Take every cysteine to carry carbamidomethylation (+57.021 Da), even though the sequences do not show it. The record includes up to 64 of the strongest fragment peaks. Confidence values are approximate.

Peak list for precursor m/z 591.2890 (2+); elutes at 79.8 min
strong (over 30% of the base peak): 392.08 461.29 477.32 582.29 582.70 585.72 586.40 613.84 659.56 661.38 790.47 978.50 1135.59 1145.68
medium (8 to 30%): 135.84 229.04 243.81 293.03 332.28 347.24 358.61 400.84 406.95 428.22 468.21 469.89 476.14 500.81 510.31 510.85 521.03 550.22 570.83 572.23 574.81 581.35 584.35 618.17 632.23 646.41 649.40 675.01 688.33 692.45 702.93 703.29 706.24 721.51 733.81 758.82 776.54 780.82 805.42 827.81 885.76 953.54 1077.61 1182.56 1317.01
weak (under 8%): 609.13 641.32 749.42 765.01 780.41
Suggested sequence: DLYESIEQGK
Estimated confidence: 99%
Not ruled out: none found
Modified residues: none | Elemental formula: C51H80N12O20 | Theoretical neutral mass: 1180.5612 Da | Error: +1.9 ppm | Matched intensity: 33% | Backbone bonds with an ion: 6 of 9 | Protein's organism: Desulfonema magnum | Neutral mass: 1180.563 Da
Peak assignments: [(229.04, "b2"), (332.28, "y3"), (392.08, "b3"), (461.29, "y4"), (477.32, "y8++"), (582.29, "p-H2O++"), (661.38, "y6"), (703.29, "b6-H2O"), (721.51, "b6"), (790.47, "y7"), (953.54, "y8"), (978.50, "b8")]

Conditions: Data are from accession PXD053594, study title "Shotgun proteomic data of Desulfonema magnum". This sample is of Desulfonema magnum str. Montpellier origin. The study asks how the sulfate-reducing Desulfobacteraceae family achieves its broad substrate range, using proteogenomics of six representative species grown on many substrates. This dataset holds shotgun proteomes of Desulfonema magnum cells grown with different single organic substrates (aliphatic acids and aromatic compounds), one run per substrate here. The protease here was trypsin. For these measurements the instrument was Bruker Daltonics amaZon series. Fragment masses are of low resolution, good to about 0.5 m/z.